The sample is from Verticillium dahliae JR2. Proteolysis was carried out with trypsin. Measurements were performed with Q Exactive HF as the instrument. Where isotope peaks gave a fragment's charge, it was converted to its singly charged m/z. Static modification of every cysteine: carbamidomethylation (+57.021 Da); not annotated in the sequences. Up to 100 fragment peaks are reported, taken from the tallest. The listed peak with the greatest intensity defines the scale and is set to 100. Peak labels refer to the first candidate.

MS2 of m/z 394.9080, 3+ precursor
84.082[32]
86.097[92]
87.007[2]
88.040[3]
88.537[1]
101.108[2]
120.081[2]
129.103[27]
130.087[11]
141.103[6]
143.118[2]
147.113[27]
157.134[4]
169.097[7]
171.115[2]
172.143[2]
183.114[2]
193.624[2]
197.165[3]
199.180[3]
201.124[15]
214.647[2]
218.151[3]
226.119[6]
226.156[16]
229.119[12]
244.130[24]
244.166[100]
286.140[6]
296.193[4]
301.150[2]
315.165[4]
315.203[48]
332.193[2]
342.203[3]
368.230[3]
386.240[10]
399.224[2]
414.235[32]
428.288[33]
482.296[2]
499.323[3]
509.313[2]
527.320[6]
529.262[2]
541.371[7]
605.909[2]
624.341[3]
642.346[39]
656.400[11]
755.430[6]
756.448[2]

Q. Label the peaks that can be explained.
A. y1 at 147.113, y2 at 244.166, y3 at 315.203, y4 at 428.288, y4++ at 214.647, y5 at 541.371, y6 at 656.400, b2 at 244.130, b3 at 301.150, b4 at 414.235, b5 at 527.320, b6 at 642.346, b7 at 755.430, y1-H2O at 129.103, y1-NH3 at 130.087, y2-H2O at 226.156, b2-H2O at 226.119, b5-H2O at 509.313, b6-H2O at 624.341, a1 at 101.108, a4 at 386.240, a5 at 499.323, internal-AP-CO at 141.103, internal-GI-CO at 143.118, internal-AP at 169.097, internal-GI at 171.115, internal-LD-CO at 201.124, internal-LD at 229.119, internal-DGI at 286.140, internal-ILD at 342.203, internal-DGIL at 399.224, imm. K-NH3 at 84.082, imm. L/I at 86.097, imm. D at 88.040

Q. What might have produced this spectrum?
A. KDGILDLLAPK
Assignment confidence: 0.99